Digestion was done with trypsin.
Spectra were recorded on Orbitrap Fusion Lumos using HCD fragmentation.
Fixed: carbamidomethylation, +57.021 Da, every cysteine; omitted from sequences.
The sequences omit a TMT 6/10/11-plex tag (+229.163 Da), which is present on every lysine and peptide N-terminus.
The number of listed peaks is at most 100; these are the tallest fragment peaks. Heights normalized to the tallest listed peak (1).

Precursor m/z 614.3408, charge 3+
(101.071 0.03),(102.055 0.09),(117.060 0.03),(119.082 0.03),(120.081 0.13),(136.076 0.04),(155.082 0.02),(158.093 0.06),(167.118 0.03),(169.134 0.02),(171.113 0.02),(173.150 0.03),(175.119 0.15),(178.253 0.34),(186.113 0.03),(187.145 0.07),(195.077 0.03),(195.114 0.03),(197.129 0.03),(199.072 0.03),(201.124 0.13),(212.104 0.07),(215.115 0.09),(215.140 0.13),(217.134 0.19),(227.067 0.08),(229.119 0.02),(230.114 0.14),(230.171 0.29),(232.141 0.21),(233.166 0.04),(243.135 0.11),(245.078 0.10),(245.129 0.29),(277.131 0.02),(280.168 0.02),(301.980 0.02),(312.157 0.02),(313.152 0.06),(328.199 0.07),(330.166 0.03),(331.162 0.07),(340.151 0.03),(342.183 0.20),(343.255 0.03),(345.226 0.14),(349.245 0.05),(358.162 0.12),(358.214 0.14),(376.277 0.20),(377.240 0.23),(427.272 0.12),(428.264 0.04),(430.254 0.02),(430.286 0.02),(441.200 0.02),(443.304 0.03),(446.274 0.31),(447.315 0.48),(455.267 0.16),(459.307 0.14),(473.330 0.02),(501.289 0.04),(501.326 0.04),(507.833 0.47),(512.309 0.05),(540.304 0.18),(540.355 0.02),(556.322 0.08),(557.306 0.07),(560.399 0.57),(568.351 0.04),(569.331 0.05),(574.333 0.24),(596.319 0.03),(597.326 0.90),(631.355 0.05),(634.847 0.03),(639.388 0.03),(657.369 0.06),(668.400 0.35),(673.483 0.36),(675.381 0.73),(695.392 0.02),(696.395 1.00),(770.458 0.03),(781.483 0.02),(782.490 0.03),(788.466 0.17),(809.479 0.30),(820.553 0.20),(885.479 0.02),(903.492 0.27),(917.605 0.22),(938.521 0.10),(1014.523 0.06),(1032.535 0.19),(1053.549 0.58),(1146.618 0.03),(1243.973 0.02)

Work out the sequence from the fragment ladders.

The neutral mass is 1840.001 Da for the 3+ precursor at m/z 614.3408.

Take water plus a proton (19.018) as the start and read the y series from the C-terminus:
y1 175.119: +156.101 = R
y2 232.141: +57.022 = G
y3 345.226: +113.085 = L/I
y4 446.274: +101.048 = T
y5 574.333: +128.059 = Q
y6 675.381: +101.048 = T
y7 788.466: +113.085 = L/I
y8 903.492: +115.026 = D
y9 1032.535: +129.043 = E
Difference between MH+ and the last y ion: 808.47 = residues not identified by this step

b series, N-terminal residue first, counted from a proton (1.007):
b1 377.240: +376.233 = F with the terminal +229.16
b2 540.304: +163.064 = Y
b3 597.326: +57.022 = G
b4 696.395: +99.069 = V
b5 809.479: +113.084 = L/I
b6 938.521: +129.042 = E
b7 1053.549: +115.028 = D

It matches FYGVLEDITQTLGR, which is 1839.993 Da by calculation. Telling L from I takes more than these masses.

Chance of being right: 99%
Labelled peaks: y1 (175.119), y2 (232.141), y3 (345.226), y4 (446.274), y5 (574.333), y6 (675.381), y7 (788.466), y8 (903.492), y9 (1032.535), b1 (377.240), b2 (540.304), b3 (597.326), b4 (696.395), b5 (809.479), b6 (938.521), b7 (1053.549), y1-NH3 (158.093), y2-NH3 (215.115), y3-NH3 (328.199), y4-H2O (428.264), y5-H2O (556.322), y5-NH3 (557.306), y6-H2O (657.369), y7-H2O (770.458), y8-H2O (885.479), y9-H2O (1014.523), a1 (349.245), a2 (512.309), a3 (569.331), a4 (668.400), a5 (781.483), internal-LG (171.113), internal-IT-CO (187.145), internal-IT-H2O (197.129), internal-DI-CO (201.124), internal-TQ-H2O (212.104), internal-IT (215.140), internal-ED-H2O (227.067), internal-DI (229.119), internal-TQ (230.114), internal-LE (243.135), internal-ED (245.078), internal-DIT-H2O (312.157), internal-TQT-H2O (313.152), internal-DIT (330.166), internal-TQT (331.162), internal-LED-H2O (340.151), internal-LED (358.162), imm. Q (101.071), imm. E (102.055), imm. F (120.081), imm. Y (136.076), whole tag (230.171)